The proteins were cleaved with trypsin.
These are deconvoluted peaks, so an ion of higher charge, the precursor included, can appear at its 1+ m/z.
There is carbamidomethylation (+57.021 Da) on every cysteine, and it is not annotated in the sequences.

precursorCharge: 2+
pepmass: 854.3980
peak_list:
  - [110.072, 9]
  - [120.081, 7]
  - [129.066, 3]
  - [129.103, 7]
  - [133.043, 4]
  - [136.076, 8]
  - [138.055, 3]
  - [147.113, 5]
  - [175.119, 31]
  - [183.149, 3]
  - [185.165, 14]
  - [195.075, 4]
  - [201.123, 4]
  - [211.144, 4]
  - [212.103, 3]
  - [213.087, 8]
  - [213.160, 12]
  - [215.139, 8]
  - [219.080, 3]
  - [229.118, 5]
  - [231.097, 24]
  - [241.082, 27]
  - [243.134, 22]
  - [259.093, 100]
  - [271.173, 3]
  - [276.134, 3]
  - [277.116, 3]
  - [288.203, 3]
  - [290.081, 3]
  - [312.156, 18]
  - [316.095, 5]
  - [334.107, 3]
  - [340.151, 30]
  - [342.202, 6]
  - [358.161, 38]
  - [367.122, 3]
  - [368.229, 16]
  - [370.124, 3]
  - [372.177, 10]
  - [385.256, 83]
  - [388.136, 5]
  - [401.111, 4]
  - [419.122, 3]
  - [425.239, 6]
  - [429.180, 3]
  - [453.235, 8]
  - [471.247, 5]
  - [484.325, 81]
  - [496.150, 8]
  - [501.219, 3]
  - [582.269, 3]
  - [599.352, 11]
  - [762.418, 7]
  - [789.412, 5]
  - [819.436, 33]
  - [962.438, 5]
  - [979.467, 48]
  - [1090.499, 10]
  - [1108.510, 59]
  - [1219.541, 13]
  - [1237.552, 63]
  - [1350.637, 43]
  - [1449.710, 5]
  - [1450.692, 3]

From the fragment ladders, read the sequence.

Precursor m/z = 854.3980, charge = 2+, neutral mass = 1706.781 Da.

With water plus a proton (19.018) as the starting point, the y ladder from the C-terminus reads:
y1 175.119: +156.101 = R
y2 288.203: +113.084 = L/I
y3 385.256: +97.053 = P
y4 484.325: +99.069 = V
y5 599.352: +115.027 = D
y6 762.418: +163.066 = Y
y7 819.436: +57.018 = G
y8 979.467: +160.031 = C(+57.02)
y9 1108.510: +129.043 = E
y10 1237.552: +129.042 = E
y11 1350.637: +113.085 = L/I
y12 1449.710: +99.073 = V
End of the y ladder to MH+: 258.08 = a mass that would fit E + E

Take a proton (1.007) as the start and read the b series from the N-terminus:
b2 259.093: +258.086 = a mass that would fit E + E
b3 358.161: +99.068 = V
b4 471.247: +113.086 = L/I

Together the steps give {258.086}VLEECGYDVPLR, with each open stretch written as its mass. L = Leu or Ile.

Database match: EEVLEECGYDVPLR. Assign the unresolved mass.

258.086 Da is EE, whose residues add up to 258.085.
Whole peptide: calculated 1706.782 Da, measured 1706.781.

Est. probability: 0.99
Matched peaks:
- y1, 175.119
- y2, 288.203
- y3, 385.256
- y4, 484.325
- y5, 599.352
- y6, 762.418
- y7, 819.436
- y8, 979.467
- y9, 1108.510
- y10, 1237.552
- y11, 1350.637
- y12, 1449.710
- b2, 259.093
- b3, 358.161
- b4, 471.247
- y2-NH3, 271.173
- y3-NH3, 368.229
- y8-NH3, 962.438
- y9-H2O, 1090.499
- y10-H2O, 1219.541
- b2-H2O, 241.082
- b3-H2O, 340.151
- b4-H2O, 453.235
- a2, 231.097
- PL-CO internal, 183.149
- VL-CO internal, 185.165
- EV-CO internal, 201.123
- PL internal, 211.144
- VL internal, 213.160
- LE-CO internal, 215.139
- EV internal, 229.118
- LE internal, 243.134
- EC internal, 290.081
- DVP internal, 312.156
- EVL internal, 342.202
- LEE internal, 372.177
- EEC-H2O internal, 401.111
- EEC internal, 419.122
- DVPL internal, 425.239
- CGYD internal, 496.150
- imm(C(cam)), 133.043
- imm(Y), 136.076